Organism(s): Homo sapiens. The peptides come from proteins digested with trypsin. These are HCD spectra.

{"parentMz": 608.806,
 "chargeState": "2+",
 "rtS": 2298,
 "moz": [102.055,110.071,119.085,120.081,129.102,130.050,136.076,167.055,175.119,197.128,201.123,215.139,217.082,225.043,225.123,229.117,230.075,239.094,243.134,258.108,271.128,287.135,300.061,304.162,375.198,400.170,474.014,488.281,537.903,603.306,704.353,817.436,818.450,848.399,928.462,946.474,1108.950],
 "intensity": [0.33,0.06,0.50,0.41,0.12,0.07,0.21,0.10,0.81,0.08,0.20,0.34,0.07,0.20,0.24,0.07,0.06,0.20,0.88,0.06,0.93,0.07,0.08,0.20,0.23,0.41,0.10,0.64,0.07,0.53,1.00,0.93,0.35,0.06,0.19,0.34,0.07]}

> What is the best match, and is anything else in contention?
[+42.0106]-DLELTDLAER (high)

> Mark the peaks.
y6 704.35; y7 817.44; b2 271.13; a2 243.13; y1 175.12; y4 488.28; y5 603.31; b3 400.17; int(LT) 215.14; y8 946.47; E immonium 102.06; y3 375.20; y2 304.16; int(DL-28) 201.12; y8-18 928.46; int(LT-18) 197.13; int(DL) 229.12; y2-17 287.14; a1 130.05; int(TD) 217.08

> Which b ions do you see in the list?
b2 and b3.

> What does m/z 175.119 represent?
The ion observed at m/z 175.119 is y1. It represents the last residue (R), charge 1+.

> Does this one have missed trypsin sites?
No site was missed.

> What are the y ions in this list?
y1, y2, y3, y4, y5, y6, y7 and y8.